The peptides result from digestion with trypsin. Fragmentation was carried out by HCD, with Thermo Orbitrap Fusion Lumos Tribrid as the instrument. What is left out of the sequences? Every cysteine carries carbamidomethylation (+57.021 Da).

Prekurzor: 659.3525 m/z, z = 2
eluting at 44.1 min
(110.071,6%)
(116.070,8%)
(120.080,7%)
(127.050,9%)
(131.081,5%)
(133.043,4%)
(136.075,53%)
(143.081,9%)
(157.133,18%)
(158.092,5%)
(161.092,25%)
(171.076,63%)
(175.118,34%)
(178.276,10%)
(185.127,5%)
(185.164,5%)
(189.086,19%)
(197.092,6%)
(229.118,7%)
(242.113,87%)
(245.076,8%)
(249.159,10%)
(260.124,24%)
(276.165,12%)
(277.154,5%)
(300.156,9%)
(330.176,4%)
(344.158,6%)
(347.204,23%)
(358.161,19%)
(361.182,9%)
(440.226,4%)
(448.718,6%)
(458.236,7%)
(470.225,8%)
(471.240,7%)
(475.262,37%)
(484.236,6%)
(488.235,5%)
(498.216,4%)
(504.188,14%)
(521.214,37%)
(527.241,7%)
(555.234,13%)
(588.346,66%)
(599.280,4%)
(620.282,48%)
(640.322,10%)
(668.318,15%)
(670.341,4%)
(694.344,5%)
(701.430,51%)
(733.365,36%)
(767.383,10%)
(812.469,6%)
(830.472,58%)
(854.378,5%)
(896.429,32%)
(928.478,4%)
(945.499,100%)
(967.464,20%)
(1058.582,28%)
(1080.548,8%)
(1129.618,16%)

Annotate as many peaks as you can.
* 945.499 = y8
* 242.113 = b3-H2O
* 588.346 = y5
* 171.076 = b2-H2O
* 830.472 = y7
* 701.430 = y6
* 475.262 = y4
* 175.118 = y1
* 1058.582 = y9
* 161.092 = a2
* 260.124 = b3
* 347.204 = y3
* 358.161 = int LDE
* 189.086 = b2
* 157.133 = int AL-CO
* 1129.618 = y10
* 276.165 = y2
* 300.156 = int ALD
* 470.225 = b5-H2O
* 245.076 = int DE
* 229.118 = int LD
* 458.236 = y4-NH3
* 158.092 = y1-NH3
* 488.235 = b5
* 185.127 = int AL
* 928.478 = y8-NH3
* 330.176 = y3-NH3

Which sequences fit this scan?
TSALDELLQATR
Certainty: confident

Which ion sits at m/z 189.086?
At m/z 189.086 the ion is b2, which denotes the first 2 residues (TS), charge 1+.

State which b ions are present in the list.
b2, b3 and b5.